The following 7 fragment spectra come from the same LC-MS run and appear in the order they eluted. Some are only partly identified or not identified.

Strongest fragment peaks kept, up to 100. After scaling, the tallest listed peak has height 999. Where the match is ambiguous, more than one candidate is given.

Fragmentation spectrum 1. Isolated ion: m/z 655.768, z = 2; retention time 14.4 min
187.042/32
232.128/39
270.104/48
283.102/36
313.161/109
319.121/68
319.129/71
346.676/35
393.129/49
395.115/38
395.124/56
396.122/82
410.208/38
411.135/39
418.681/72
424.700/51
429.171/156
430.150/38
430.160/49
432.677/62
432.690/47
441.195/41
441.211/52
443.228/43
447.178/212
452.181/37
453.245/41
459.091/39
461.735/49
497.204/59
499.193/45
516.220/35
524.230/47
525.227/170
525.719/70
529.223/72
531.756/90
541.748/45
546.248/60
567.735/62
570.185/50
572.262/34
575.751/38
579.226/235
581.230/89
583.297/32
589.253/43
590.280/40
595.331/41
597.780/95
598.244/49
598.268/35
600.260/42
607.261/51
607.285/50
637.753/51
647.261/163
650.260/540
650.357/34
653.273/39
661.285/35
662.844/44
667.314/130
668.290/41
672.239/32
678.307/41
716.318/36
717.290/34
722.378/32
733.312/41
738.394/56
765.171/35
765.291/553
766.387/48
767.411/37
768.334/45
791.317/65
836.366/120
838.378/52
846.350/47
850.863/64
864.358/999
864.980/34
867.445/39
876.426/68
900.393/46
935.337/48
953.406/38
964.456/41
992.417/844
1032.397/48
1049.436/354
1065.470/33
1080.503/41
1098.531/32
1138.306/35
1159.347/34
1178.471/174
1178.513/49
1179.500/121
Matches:
  RSS(ph)PAADVQGEN (confidence 75%)
  RS(ph)SPAADVQGEN (confidence 25%)
The peaks do not settle the modification site.
Assignments under the best match: 864.358 (b8); 992.417 (b9); 765.291 (b7); 650.260 (b6); 1049.436 (b10); 579.226 (b5); 447.178 (y4); 1178.471 (b11); 525.227 (b10^2); 647.261 (prec-17^2); 429.171 (y4-18); 667.314 (b7-98); 836.366 (a8); 313.161 (b3-98); 581.230 (b11-17^2); 529.223 (y5-17); 319.121 (y3); 546.248 (y5); 393.129 (b3-18); 430.160 (y4-17); 766.387 (b8-98); 1032.397 (b10-17); 846.350 (b8-18); 432.690 (b8^2); 900.393 (y9); 1080.503 (b11-98); 411.135 (b3); 410.208 (b4-98); 661.285 (y6); 516.220 (b10-18^2)

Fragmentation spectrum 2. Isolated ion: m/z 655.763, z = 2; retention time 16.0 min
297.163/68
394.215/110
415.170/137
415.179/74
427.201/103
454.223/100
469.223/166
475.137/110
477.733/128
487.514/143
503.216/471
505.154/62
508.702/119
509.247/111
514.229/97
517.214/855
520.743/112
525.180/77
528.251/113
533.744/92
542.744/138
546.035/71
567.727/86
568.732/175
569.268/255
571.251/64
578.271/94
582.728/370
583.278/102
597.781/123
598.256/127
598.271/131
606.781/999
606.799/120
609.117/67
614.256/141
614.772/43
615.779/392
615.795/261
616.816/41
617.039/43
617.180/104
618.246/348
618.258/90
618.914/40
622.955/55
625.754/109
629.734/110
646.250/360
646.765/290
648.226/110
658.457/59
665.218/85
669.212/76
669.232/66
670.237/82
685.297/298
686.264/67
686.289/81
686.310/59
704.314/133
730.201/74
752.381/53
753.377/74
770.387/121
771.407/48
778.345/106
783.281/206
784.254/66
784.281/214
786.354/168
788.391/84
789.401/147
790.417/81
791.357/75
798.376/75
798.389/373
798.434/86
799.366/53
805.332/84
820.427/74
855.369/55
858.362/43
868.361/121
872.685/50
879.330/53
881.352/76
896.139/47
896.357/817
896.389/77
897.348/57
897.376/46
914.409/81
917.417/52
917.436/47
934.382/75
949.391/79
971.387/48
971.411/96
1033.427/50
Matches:
  RSNS(ph)SGNLHMAG (confidence 55%)
  RS(ph)NSSGNLHMAG (confidence 45%)
The peaks do not settle the modification site.
Assignments under the best match: 606.781 (prec-98^2); 517.214 (b9^2); 896.357 (b8); 798.389 (b8-98); 582.728 (b10^2); 685.297 (b7-98); 646.765 (prec-18^2); 569.268 (b11-98^2); 783.281 (b7); 786.354 (y8); 868.361 (a8); 508.702 (b9-17^2); 528.251 (y5); 427.201 (b4-98); 514.229 (b5-98); 533.744 (b10-98^2); 618.258 (b11^2); 525.180 (b4); 415.179 (y4); 669.232 (b6); 571.251 (b6-98); 855.369 (y9-98); 879.330 (b8-17); 1033.427 (b9)

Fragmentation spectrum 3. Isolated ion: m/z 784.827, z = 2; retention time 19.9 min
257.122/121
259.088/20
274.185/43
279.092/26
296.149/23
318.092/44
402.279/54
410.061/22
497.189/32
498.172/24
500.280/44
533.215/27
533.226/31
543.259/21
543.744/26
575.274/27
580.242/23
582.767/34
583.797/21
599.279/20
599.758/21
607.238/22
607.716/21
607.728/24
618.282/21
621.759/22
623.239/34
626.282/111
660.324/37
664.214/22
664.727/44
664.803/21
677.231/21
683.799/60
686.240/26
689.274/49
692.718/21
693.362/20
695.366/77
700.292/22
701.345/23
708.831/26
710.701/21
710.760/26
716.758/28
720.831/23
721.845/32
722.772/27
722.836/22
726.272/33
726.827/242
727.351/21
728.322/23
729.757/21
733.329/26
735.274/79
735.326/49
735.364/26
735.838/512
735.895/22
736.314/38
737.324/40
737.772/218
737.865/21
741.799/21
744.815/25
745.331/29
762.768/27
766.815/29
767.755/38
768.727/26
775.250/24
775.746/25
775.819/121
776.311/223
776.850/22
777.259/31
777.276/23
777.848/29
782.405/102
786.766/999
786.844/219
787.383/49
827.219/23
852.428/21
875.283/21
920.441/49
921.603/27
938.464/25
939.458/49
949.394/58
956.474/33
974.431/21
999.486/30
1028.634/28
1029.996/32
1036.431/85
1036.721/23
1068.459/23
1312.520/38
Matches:
  SDDSKSS(ph)SPELVTH (confidence 85%)
  SDDSKS(ph)SSPELVTH (confidence 5%)
  SDDSKSSS(ph)PELVTH (confidence 5%)
The peaks do not settle the modification site.
Assignments under the best match: 735.838 (prec-98^2); 776.311 (prec-17^2); 257.122 (y2); 775.819 (prec-18^2); 626.282 (y11^2); 782.405 (y7); 1036.431 (y9); 695.366 (y6); 683.799 (y12^2); 949.394 (y8); 689.274 (b7-98); 318.092 (b3); 1312.520 (b12); 582.767 (y10^2); 533.215 (b5); 938.464 (y9-98); 607.238 (b11^2)

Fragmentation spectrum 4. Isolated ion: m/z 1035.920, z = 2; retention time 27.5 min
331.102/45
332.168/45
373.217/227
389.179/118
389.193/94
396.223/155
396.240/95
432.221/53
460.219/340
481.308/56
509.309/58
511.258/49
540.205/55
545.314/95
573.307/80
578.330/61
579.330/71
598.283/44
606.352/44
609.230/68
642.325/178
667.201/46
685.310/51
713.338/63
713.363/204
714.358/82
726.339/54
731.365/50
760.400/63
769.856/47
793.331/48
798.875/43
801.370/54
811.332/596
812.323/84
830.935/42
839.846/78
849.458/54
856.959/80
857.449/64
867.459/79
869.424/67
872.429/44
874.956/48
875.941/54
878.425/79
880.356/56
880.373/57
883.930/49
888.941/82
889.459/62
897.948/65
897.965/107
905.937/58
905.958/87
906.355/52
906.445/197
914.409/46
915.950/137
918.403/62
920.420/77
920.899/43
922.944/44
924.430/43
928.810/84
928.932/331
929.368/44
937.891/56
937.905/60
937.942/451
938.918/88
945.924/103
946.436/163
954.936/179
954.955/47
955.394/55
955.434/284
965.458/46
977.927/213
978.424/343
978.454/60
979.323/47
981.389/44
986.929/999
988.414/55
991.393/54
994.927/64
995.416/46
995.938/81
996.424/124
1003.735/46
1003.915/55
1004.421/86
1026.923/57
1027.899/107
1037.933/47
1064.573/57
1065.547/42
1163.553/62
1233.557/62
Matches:
  M(ox)LQAIS(ph)PKQS(ph)PSSS(ph)PTR (confidence 85%)
  M(ox)LQAIS(ph)PKQS(ph)PSS(ph)SPTR (confidence 10%)
The peaks do not settle the modification site.
Assignments under the best match: 986.929 (prec-98^2); 811.332 (y7); 460.219 (b4); 373.217 (y3); 713.363 (y7-98); 642.325 (b6-98); 396.223 (b4-64); 389.179 (b3); 1004.421 (prec-64^2 M+1); 573.307 (b5); 867.459 (b8-98); 609.230 (y5-18); 1233.557 (y11-98); 509.309 (b5-64); 1026.923 (prec-18^2); 880.356 (y8-98); 540.205 (y4); 1003.915 (prec-64^2); 793.331 (y7-18); 965.458 (b8)

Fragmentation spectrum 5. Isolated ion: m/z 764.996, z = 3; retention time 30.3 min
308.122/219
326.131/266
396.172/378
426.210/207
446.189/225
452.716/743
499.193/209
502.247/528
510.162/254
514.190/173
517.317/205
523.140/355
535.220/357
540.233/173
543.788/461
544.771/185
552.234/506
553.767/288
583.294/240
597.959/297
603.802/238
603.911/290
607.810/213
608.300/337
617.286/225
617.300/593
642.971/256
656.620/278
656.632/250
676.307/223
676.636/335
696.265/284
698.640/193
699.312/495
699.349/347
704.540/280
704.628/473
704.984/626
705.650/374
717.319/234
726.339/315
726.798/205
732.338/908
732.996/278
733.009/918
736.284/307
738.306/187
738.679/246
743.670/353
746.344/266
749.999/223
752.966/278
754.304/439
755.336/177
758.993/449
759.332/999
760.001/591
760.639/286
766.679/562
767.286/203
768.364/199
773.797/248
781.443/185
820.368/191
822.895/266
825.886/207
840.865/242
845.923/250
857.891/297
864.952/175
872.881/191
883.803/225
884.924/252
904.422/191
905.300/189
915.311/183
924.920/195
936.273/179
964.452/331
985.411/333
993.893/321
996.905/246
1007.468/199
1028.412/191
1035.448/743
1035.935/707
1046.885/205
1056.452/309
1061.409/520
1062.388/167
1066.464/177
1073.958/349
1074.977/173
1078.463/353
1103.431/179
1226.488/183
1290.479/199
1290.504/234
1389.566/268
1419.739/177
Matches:
  HSSDINHLVTQGRESPEGSY(ph) (confidence 75%)
  HSSDINHLVTQGRES(ph)PEGSY (confidence 10%)
  other (confidence 15%)
The peaks do not settle the modification site.
Assignments under the best match: 759.332 (prec-17^3); 732.338 (prec-98^3); 452.716 (b8^2); 502.247 (b9^2); 1061.409 (y9); 758.993 (prec-18^3); 396.172 (b7^2); 1078.463 (y19^2); 608.300 (b11-17^2); 964.452 (b18-17^2); 1389.566 (y12); 822.895 (b15-17^2); 1290.504 (y11); 607.810 (b11-18^2); 1007.468 (b19-18^2); 924.920 (y16-18^2); 820.368 (y14^2); 904.422 (b8); 540.233 (b5)

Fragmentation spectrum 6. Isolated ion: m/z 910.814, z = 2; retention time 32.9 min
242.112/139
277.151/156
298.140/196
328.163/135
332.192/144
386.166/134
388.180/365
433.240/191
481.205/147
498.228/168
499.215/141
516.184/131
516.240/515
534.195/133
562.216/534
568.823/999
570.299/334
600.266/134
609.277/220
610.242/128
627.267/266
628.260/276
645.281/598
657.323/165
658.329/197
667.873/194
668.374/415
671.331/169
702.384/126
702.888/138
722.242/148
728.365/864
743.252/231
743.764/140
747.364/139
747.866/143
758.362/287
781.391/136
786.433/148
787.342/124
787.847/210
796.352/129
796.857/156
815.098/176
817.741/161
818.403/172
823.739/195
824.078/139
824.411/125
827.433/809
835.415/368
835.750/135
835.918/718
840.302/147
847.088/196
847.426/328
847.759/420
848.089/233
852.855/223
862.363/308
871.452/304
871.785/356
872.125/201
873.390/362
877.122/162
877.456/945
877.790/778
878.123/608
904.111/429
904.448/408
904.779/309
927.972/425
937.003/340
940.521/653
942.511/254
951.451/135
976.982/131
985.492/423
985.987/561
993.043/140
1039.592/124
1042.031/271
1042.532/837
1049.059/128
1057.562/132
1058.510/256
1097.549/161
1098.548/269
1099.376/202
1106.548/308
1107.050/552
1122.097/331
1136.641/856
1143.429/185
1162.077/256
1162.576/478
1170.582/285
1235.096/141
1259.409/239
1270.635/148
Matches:
  EVVTS(ph)EDGSDC(cam)PEAMD (confidence 20%)
  EVVT(ph)SEDGSDC(cam)PEAMD (confidence 10%)
  other (confidence 70%)
The peaks do not settle the modification site.
Assignments under the best match: 562.216 (y5); 1259.409 (b11); 1099.376 (b10); 722.242 (y6); 840.302 (b7)

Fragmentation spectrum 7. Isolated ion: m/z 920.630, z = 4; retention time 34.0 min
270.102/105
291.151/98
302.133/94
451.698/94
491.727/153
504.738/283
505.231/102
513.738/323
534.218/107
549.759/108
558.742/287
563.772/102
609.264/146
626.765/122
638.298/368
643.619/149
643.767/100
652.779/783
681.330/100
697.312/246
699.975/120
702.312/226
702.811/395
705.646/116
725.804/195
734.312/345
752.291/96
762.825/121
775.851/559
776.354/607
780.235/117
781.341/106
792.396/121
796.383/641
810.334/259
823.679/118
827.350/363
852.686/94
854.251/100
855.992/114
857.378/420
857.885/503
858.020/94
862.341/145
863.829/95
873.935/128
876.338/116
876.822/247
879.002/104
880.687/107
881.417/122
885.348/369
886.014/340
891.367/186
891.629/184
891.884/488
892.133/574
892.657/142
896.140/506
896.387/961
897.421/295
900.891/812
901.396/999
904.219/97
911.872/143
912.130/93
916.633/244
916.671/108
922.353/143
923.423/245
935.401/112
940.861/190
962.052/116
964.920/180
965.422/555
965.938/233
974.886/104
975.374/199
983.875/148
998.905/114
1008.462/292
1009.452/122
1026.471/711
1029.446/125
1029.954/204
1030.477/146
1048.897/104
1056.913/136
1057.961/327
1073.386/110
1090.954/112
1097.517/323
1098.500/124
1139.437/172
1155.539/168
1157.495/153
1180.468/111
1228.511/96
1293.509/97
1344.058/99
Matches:
  TTHVEEVTEAGDS(ph)EGEQSYFVSTPDEHPGGHDR (confidence 99%)
Assignments: 901.396 (y16^2 M+1); 896.387 (prec-98^4 M+1); 900.891 (y16^2); 652.779 (y12^2); 1026.471 (b9); 796.383 (b7); 776.354 (y14^2 M+1); 775.851 (y14^2); 896.140 (prec-98^4); 857.885 (y15^2 M+1); 891.884 (y16-18^2); 857.378 (y15^2); 885.348 (y24^3); 638.298 (y6); 827.350 (b16-98^2); 734.312 (b14-98^2); 1057.961 (y19^2); 1097.517 (b10); 513.738 (b9^2); 897.421 (b8); 1008.462 (b9-18); 558.742 (y10^2); 504.738 (b9-18^2); 697.312 (b6); 702.312 (y13^2); 1029.954 (y18^2 M+1); 975.374 (b18-17^2); 891.367 (b17-98^2); 964.920 (y17^2); 643.619 (y17^3); 983.875 (b18^2); 609.264 (y11^2); 1056.913 (b19-17^2); 1029.446 (y18^2); 762.825 (b15-98^2); 705.646 (y19^3); 876.338 (b16^2); 962.052 (y26^3); 974.886 (b18-18^2); 643.767 (y12-18^2); 302.133 (y8^3)

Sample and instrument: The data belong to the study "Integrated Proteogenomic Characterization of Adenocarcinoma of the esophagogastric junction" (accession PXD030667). Biological source: Homo sapiens. Proteogenomic study of adenocarcinoma of the esophagogastric junction (AEG), profiling the proteome and phosphoproteome of tumor tissues and paired normal adjacent tissues from 103 untreated patients. Tumor versus normal differences and proteomic subtypes of tumors were examined. The protease here was trypsin. What were the spectra measured on? autoflex.